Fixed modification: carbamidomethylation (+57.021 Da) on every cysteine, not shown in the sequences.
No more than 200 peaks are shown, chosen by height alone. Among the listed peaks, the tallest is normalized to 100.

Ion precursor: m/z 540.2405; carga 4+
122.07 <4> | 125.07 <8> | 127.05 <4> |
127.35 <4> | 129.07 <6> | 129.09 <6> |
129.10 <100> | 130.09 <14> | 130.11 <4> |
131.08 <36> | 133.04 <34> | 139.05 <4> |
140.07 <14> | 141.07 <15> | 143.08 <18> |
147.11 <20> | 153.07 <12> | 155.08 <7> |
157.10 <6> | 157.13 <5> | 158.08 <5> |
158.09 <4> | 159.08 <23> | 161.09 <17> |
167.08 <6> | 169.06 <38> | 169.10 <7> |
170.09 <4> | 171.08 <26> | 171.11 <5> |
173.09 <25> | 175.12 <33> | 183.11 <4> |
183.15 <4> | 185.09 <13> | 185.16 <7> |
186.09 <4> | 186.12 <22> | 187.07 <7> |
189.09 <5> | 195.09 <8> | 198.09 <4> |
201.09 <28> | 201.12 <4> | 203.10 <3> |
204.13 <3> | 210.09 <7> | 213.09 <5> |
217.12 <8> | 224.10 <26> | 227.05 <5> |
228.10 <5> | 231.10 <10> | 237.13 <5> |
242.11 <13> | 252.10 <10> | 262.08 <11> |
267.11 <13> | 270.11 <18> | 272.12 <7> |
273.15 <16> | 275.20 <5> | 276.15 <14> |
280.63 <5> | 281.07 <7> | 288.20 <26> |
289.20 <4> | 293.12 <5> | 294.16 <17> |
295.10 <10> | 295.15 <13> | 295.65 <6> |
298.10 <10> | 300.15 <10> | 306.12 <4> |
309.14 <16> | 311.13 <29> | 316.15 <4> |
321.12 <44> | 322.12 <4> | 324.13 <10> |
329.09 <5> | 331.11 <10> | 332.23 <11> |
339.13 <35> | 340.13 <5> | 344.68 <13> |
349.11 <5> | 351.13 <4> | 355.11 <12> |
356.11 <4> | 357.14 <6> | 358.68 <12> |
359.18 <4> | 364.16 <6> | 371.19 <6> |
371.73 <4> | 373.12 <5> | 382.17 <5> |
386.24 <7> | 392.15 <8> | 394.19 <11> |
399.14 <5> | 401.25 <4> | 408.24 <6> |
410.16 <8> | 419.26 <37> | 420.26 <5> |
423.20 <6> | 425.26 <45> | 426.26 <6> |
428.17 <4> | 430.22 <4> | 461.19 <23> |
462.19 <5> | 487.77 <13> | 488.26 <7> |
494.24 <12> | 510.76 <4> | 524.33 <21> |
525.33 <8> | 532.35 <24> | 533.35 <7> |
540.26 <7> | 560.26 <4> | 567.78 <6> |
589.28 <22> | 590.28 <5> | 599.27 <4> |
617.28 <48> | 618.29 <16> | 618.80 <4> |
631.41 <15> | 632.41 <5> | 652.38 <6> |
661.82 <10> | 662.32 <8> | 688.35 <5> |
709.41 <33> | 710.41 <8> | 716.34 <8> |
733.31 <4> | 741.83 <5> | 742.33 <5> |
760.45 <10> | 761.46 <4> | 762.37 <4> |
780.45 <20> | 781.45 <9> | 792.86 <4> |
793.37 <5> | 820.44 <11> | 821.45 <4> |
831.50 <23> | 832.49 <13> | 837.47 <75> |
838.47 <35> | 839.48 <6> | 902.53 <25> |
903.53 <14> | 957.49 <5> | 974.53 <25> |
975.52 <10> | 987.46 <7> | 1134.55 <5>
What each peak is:
133.04,immonium C(cam)
158.09,y1-NH3
159.08,a2
169.06,b2-H2O
175.12,y1
186.09,int. GAG
187.07,b2
270.11,b3-H2O
288.20,y2
289.20,y2 iso1
357.14,b4-H2O
399.14,int. TCH
408.24,y3-NH3
425.26,y3
426.26,y3 iso1
428.17,b5-H2O
487.77,y9^2+
524.33,y4
525.33,y4 iso1
567.78,y10^2+
652.38,y5
661.82,y12^2+
662.32,y12^2+ iso1
709.41,y6
741.83,y13^2+
780.45,y7
781.45,y7 iso1
820.44,y8-NH3
821.45,y8-NH3 iso1
837.47,y8
838.47,y8 iso1
839.48,y8 iso2
957.49,y9-NH3
974.53,y9
1134.55,y10
Potential peptides: {"EGTSAETCSTCHGAGQVHLR": "confident, 99%"}
Elemental formula: C84H136N30O33S2
Theoretical neutral mass: 2156.9327 Da
Bond coverage: 13 of 19
From protein: Chaperone protein DnaJ (dnaJ, B4F2V6)
Position in protein: 156-175
Species: Proteus mirabilis
Observed mass: 2156.933 Da
Stretches of unproven order: E1-G2, T3-T7, S9-T10
Probable co-eluting peptide: GVHEGHVAAEVISGKK (3+), giving y1 147.11, b2 157.10, b3 294.16, y3 332.23, y4 419.26, b4 423.20, y5 532.35, b6 617.28, y6 631.41, b7 716.34, y7 760.45, y8 831.50, y9 902.53, b10 987.46

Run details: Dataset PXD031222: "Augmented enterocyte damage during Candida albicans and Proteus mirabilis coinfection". Species in the dataset: Candida albicans and Proteus mirabilis HI4320. The sample: strain: HI4320; medium: KBM cell culture medium; treatment: none (unconditioned medium); time: 5 h. The peptides result from digestion with trypsin. MS/MS acquired on Q Exactive HF.